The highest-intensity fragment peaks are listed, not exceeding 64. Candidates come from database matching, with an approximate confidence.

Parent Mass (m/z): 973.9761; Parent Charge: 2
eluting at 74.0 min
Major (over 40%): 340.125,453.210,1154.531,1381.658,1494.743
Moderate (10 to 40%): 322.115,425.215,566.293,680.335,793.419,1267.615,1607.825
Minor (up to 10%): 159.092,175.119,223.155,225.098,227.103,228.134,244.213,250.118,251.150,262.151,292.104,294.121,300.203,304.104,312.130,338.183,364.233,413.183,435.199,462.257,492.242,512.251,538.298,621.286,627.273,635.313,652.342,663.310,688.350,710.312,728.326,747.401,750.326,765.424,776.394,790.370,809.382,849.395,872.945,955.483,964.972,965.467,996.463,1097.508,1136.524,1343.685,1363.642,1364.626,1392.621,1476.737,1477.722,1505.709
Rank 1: DSHIINIGTFVEETESR, probability 99%
Modifications: none | Monoisotopic mass: 1945.9381 Da | Precursor error: -0.3 ppm | Bond coverage: 14 of 16 | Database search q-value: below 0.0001 | Observed mass: 1945.938 Da
Marked peaks: 175.119 is y1, 223.155 is int HI-28, 225.098 is int SH, 228.134 is int IN, 251.150 is int HI, 262.151 is y2, 312.130 is a3, 322.115 is b3-18, 338.183 is int SHI, 340.125 is b3, 364.233 is int HII, 425.215 is a4, 435.199 is b4-18, 453.210 is b4, 492.242 is y4, 538.298 is a5, 566.293 is b5, 621.286 is y5, 652.342 is a6, 663.310 is b6-17, 680.335 is b6, 750.326 is y6, 765.424 is a7, 776.394 is b7-17, 793.419 is b7, 849.395 is y7, 872.945 is y15^2, 964.972 is precursor-18^2, 965.467 is precursor-17^2, 996.463 is y8, 1097.508 is y9, 1136.524 is y10-18, 1154.531 is y10, 1267.615 is y11, 1363.642 is y12-18, 1364.626 is y12-17, 1381.658 is y12, 1476.737 is y13-18, 1477.722 is y13-17, 1494.743 is y13, 1607.825 is y14

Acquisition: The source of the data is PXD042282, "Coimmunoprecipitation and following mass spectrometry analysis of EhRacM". Sample source (organism): Entamoeba histolytica HM-1:IMSS. The sample: strain: HM-1:IMSS; material: trophozoites; genotype: HA-EhRacM overexpression; treatment: DSP crosslinking; medium: BIS medium; extract: anti-HA co-immunoprecipitation eluate. Digestion protease: trypsin. MS instrument: Orbitrap Fusion Lumos.